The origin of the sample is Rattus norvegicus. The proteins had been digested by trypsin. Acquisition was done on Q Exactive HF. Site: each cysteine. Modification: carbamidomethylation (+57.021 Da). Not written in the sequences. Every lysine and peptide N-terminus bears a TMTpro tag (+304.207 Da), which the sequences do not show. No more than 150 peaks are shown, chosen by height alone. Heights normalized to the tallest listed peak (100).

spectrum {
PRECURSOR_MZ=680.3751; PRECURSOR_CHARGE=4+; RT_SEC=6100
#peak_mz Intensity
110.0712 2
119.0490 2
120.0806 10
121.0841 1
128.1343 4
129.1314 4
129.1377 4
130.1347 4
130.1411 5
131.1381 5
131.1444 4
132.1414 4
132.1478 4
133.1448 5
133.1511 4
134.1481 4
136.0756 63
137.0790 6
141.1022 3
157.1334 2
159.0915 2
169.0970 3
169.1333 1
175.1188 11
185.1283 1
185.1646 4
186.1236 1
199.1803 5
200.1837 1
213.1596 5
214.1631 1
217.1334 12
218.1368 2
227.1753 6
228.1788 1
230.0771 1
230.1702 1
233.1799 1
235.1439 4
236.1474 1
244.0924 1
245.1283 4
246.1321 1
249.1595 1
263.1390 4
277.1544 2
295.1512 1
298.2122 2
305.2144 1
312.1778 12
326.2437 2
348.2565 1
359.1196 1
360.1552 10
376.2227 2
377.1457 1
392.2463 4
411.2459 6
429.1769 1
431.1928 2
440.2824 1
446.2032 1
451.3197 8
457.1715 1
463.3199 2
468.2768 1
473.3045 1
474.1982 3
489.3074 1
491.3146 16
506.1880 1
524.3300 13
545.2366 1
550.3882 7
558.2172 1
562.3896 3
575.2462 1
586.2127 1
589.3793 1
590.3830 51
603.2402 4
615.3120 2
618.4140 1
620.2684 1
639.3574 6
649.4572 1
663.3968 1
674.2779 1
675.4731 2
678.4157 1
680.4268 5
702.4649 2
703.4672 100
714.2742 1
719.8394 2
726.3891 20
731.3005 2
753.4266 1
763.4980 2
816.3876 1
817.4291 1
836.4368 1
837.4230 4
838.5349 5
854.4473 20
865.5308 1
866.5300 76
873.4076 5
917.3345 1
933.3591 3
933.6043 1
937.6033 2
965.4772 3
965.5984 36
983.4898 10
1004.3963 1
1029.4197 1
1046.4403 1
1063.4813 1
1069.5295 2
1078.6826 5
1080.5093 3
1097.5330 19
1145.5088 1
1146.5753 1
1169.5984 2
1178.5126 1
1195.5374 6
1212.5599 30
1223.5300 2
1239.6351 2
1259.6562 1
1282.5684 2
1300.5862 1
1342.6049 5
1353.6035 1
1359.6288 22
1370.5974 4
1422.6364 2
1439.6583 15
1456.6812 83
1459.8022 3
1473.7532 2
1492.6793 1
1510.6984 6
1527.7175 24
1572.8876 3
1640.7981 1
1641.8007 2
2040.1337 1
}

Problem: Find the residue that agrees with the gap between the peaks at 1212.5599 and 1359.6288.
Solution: The gap amounts to 147.0689; the matching residue is phenylalanine (F) at residue mass 147.0684.

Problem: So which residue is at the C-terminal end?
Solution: Arginine (R).

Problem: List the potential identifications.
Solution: SVVLYVILAPFDNEQSDLVHR, near certain

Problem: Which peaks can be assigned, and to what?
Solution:
| m/z | ion |
|---|---|
| 175.1188 | y1 |
| 312.1778 | y2 |
| 411.2459 | y3 |
| 524.3300 | y4 |
| 639.3574 | y5 |
| 726.3891 | y6 |
| 854.4473 | y7 |
| 983.4898 | y8 |
| 1097.5330 | y9 |
| 1212.5599 | y10 |
| 1359.6288 | y11 |
| 1456.6812 | y12 |
| 1527.7175 | y13 |
| 1640.7981 | y14 |
| 392.2463 | b1 |
| 491.3146 | b2 |
| 590.3830 | b3 |
| 703.4672 | b4 |
| 866.5300 | b5 |
| 965.5984 | b6 |
| 1078.6826 | b7 |
| 295.1512 | y2-NH3 |
| 836.4368 | y7-H2O |
| 837.4230 | y7-NH3 |
| 965.4772 | y8-H2O |
| 1080.5093 | y9-NH3 |
| 1195.5374 | y10-NH3 |
| 1342.6049 | y11-NH3 |
| 1439.6583 | y12-NH3 |
| 719.8394 | y12-H2O++ |
| 1510.6984 | y13-NH3 |
| 473.3045 | b2-H2O |
| 463.3199 | a2 |
| 562.3896 | a3 |
| 675.4731 | a4 |
| 838.5349 | a5 |
| 937.6033 | a6 |
| 141.1022 | internal AP-CO |
| 157.1334 | internal LA-CO |
| 169.0970 | internal AP |
| 185.1283 | internal LA |
| 185.1646 | internal VL-CO |
| 199.1803 | internal IL-CO |
| 213.1596 | internal VL |
| 217.1334 | internal PF-CO |
| 227.1753 | internal IL |
| 230.0771 | internal DN |
| 235.1439 | internal YV-CO |
| 244.0924 | internal NE |
| 245.1283 | internal PF |
| 249.1595 | internal LY-CO |
| 263.1390 | internal YV |
| 277.1544 | internal LY |
| 298.2122 | internal ILA |
| 326.2437 | internal VIL |
| 359.1196 | internal DNE |
| 360.1552 | internal PFD |
| 376.2227 | internal VLY |
| 377.1457 | internal FDN |
| 431.1928 | internal APFD |
| 474.1982 | internal PFDN |
| 489.3074 | internal LYVI |
| 506.1880 | internal FDNE |
| 603.2402 | internal PFDNE |
| 731.3005 | internal PFDNEQ |
| 110.0712 | H immonium |
| 120.0806 | F immonium |
| 136.0756 | Y immonium |
| 305.2144 | whole tag |
| 128.1343 | reporter |
| 129.1314 | reporter |
| 129.1377 | reporter |
| 130.1347 | reporter |
| 130.1411 | reporter |
| 131.1381 | reporter |
| 131.1444 | reporter |
| 132.1414 | reporter |
| 132.1478 | reporter |
| 133.1448 | reporter |
| 133.1511 | reporter |
| 134.1481 | reporter |
| 121.0841 | F immonium isotope |
| 137.0790 | Y immonium isotope |
| 200.1837 | internal IL-CO isotope |
| 214.1631 | internal VL isotope |
| 218.1368 | internal PF-CO isotope |
| 228.1788 | internal IL isotope |
| 236.1474 | internal YV-CO isotope |
| 246.1321 | internal PF isotope |
| 1641.8007 | y14 isotope |

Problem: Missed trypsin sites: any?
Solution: Missed cleavages: none.

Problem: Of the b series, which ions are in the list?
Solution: b1, b2, b3, b4, b5, b6 and b7.